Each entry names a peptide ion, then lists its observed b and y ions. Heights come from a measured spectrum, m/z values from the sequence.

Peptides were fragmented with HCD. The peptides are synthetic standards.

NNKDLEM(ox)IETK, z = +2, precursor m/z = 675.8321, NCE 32
147.11   32% y1+
229.09   38% b2+
248.16   100% y2+
357.19   6% b3+
377.20   30% y3+
431.19   9% b7++
472.22   28% b4+
487.73   1% b8++
490.29   19% y4+
552.26   3% b9++
561.79   43% y9++
585.30   10% b5+
602.78   2% b10++
618.81   25% y10++
637.32   28% y5+
714.34   12% b6+
766.37   35% y6+
861.38   12% b7+
879.45   43% y7+
974.46   7% b8+
994.48   96% y8+
1103.50   10% b9+
1122.57   29% y9+
1204.55   4% b10+

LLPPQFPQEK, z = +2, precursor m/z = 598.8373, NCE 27
147.11   1% y1+
227.18   3% b2+
276.16   1% y2+
324.23   1% b3+
388.70   1% y6++
404.21   1% y3+
437.23   4% y7++
485.75   100% y8++
501.27   1% y4+
542.30   1% y9++
648.34   1% y5+
776.39   1% y6+
873.45   4% y7+
970.50   9% y8+

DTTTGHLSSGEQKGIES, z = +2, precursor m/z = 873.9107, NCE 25
106.05   1% y1+
217.08   12% b2+
235.09   6% y2+
318.13   1% b3+
348.18   2% y3+
405.20   3% y4+
419.18   1% b4+
476.20   1% b5+
533.29   16% y5+
543.74   1% b11++
607.77   1% b12++
613.26   25% b6+
636.31   10% y12++
661.35   9% y6+
664.83   8% y13++
671.82   6% b13++
700.33   53% b14++
715.35   13% y14++
726.34   29% b7+
756.87   95% b15++
765.87   13% y15++
813.37   17% b8+
816.40   23% y16++
821.39   100% b16++
847.42   9% y8+
900.41   7% b9+
934.45   10% y9+
957.43   3% b10+
1021.48   24% y10+
1086.47   17% b11+
1134.56   13% y11+
1214.53   19% b12+
1271.62   2% y12+
1328.64   4% y13+
1342.62   4% b13+

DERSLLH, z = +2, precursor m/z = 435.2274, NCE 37
156.08   100% y1+
244.61   1% b4++
245.08   2% b2+
269.16   5% y2+
313.19   1% y5++
377.71   5% y6++
382.24   1% y3+
401.18   7% b3+
469.28   2% y4+
488.21   13% b4+
601.29   23% b5+
625.38   1% y5+
714.38   12% b6+

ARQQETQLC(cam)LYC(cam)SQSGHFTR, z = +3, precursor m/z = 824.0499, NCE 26
175.12   13% y1+
276.17   18% y2+
280.65   8% y4++
352.68   13% y6++
421.71   9% b7++
423.24   23% y3+
460.22   11% y8++
478.25   20% b8++
484.26   7% b4+
540.24   32% y9++
558.27   58% b9++
560.29   18% y4+
613.31   11% b5+
614.81   34% b10++
617.32   32% y5+
621.77   44% y10++
678.31   26% y11++
696.34   14% b11++
704.35   54% y6+
714.35   10% b6+
758.33   18% y12++
776.36   14% b12++
814.87   26% y13++
832.41   35% y7+
842.41   54% b7+
878.90   9% y14++
919.44   70% y8+
929.42   9% y15++
955.50   45% b8+
1024.46   31% b17++
1079.47   100% y9+
1097.99   14% b18++
1115.53   35% b9+
1228.61   48% b10+
1242.53   69% y10+
1355.62   18% y11+
1391.67   27% b11+
1515.65   22% y12+

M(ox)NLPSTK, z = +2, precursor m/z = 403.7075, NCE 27
147.11   18% y1+
248.16   9% y2+
262.09   33% b2+
335.19   16% y3+
375.17   27% b3+
432.25   100% y4+
545.33   23% y5+
659.37   19% y6+

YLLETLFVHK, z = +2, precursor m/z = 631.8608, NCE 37
147.11   33% y1+
277.15   100% b2+
284.17   96% y2+
383.24   38% y3+
390.24   5% b3+
530.31   27% y4+
620.33   5% b5+
643.39   19% y5+
744.44   44% y6+
873.48   48% y7+
986.57   67% y8+
1099.65   9% y9+

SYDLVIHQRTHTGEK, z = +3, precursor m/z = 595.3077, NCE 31
147.11   10% y1+
251.10   17% b2+
333.18   5% y3+
366.13   26% b3+
434.22   7% y4+
478.75   5% b8++
478.75   5% y8++
479.21   3% b4+
547.28   14% y9++
603.82   30% y10++
653.35   28% y11++
709.90   35% y12++
767.41   100% y13++
819.41   6% b14++
956.48   5% b8+
956.49   5% y8+
1093.55   4% y9+

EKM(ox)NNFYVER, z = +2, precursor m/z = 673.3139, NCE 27
175.12   43% y1+
258.14   22% b2+
304.16   49% y2+
403.23   59% y3+
405.18   18% b3+
519.22   5% b4+
544.75   22% y8++
566.29   92% y4+
608.79   67% y9++
713.36   70% y5+
780.33   5% b6+
827.40   36% y6+
941.45   85% y7+
1042.47   6% b8+
1088.48   100% y8+
1171.51   6% b9+